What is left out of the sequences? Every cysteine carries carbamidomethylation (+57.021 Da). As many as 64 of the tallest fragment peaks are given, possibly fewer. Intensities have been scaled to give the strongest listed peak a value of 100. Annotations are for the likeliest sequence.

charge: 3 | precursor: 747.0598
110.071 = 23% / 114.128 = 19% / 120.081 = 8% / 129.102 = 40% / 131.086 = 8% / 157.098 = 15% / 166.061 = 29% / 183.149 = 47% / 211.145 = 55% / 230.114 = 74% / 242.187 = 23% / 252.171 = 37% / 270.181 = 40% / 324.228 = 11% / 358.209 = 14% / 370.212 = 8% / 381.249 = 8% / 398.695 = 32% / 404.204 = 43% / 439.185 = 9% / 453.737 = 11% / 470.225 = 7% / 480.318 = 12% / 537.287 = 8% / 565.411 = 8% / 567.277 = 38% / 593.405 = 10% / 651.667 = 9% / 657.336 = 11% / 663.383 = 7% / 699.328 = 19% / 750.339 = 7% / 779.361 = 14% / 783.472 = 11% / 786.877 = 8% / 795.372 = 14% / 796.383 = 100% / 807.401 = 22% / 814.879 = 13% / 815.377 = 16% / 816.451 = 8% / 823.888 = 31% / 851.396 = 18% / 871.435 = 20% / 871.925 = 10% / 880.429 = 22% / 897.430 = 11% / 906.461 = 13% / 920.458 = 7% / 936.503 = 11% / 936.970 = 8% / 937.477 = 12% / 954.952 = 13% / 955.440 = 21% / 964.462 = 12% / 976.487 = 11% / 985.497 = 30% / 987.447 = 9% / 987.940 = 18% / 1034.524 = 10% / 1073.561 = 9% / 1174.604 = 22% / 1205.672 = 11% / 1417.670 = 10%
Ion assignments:
110.071 → imm(H)
129.102 → a(1)
157.098 → b(1)
183.149 → int. IP-CO
211.145 → int. IP
230.114 → y(2)
242.187 → a(2)
252.171 → b(2)-H2O
270.181 → b(2)
324.228 → int. IPL
358.209 → y(3)
381.249 → int. PLLG
398.695 → y(7) 2+
439.185 → int. PPED
470.225 → int. PEDK
480.318 → b(4)
565.411 → a(5)
567.277 → int. PPEDK
593.405 → b(5)
657.336 → y(18) 3+
699.328 → y(6)
779.361 → y(7)-NH3
795.372 → y(14) 2+
796.383 → y(7)
814.879 → y(15)-H2O 2+
815.377 → y(15)-NH3 2+
823.888 → y(15) 2+
880.429 → y(16) 2+
897.430 → y(8)
936.970 → y(17) 2+
937.477 → y(17) 2+ M+1
976.487 → y(18)-H2O 2+
985.497 → y(18) 2+
1205.672 → b(11)
Best match: [+27.9949]-KIPLLGPTLEDHTPPEDKPN
Match confidence: 0.70
Alternative assignments: K[+27.9949]IPLLGPTLEDHTPPEDKPN (prob. 0.10)

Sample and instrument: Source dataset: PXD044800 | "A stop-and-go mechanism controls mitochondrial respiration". The sample under study is from Saccharomyces cerevisiae. Recorded for this sample: material: mitochondria. The peptides come from proteins digested with trypsin. MS instrument: Orbitrap Exploris 480.